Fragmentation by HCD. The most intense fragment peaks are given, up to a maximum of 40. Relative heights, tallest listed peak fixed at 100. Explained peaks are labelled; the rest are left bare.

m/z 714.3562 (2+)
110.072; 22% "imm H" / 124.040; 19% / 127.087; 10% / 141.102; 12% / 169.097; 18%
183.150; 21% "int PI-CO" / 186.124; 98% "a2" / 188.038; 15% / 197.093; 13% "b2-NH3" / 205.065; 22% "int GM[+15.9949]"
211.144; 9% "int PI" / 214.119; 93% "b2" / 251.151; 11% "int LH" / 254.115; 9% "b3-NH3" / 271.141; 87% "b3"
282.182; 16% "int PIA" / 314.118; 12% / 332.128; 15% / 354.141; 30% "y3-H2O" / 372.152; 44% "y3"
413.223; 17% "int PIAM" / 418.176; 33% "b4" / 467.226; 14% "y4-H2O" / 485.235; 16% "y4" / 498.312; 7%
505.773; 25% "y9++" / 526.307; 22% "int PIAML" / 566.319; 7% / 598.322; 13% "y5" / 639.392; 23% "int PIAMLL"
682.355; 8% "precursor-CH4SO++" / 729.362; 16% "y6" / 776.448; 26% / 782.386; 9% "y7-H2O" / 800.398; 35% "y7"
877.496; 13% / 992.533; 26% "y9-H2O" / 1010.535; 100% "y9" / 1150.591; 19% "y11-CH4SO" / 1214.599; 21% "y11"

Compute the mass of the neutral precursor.
1426.698 Da [(m/z − 1.00728) × 2].

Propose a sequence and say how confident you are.
1) NVGM[+15.9949]PIAMLLHTD (very strong)

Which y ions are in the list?
y3, y4, y5, y6, y7, y9 and y11.

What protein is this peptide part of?
Bifunctional methylenetetrahydrofolate dehydrogenase/cyclohydrolase 2, mitochondrial (MTHFD2L, Q9H903), residues 218 to 230 (not unique: other genes encoding it, 1).

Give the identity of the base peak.
m/z 1010.535 = y9; the last 9 residues (PIAMLLHTD), charge 1+.

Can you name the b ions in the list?
b2, b3 and b4.